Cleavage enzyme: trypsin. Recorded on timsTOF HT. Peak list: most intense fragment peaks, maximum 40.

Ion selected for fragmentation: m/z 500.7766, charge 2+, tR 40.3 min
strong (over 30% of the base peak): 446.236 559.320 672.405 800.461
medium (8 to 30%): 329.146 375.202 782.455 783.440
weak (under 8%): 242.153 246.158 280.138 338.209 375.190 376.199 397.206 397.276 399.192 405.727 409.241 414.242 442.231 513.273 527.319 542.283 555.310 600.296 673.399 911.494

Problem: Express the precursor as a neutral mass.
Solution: 999.539 Da, calculated as (m/z − 1.00728) × 2.

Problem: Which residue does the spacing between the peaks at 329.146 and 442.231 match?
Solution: Difference 113.085, in line with leucine or isoleucine (L/I) (residue mass 113.084).

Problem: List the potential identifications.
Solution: AEQLIAEAR
How sure: 99%

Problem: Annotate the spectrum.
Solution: 559.320 is y5, 672.405 is y6, 446.236 is y4, 800.461 is y7, 782.455 is y7-H2O, 329.146 is b3, 783.440 is y7-NH3, 375.202 is y3, 442.231 is b4, 555.310 is b5, 911.494 is y8-H2O, 246.158 is y2, 527.319 is a5

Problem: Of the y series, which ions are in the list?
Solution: y2, y3, y4, y5, y6 and y7.

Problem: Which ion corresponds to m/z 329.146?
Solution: The m/z 329.146 peak is b3, meaning the first 3 residues (AEQ), charge 1+.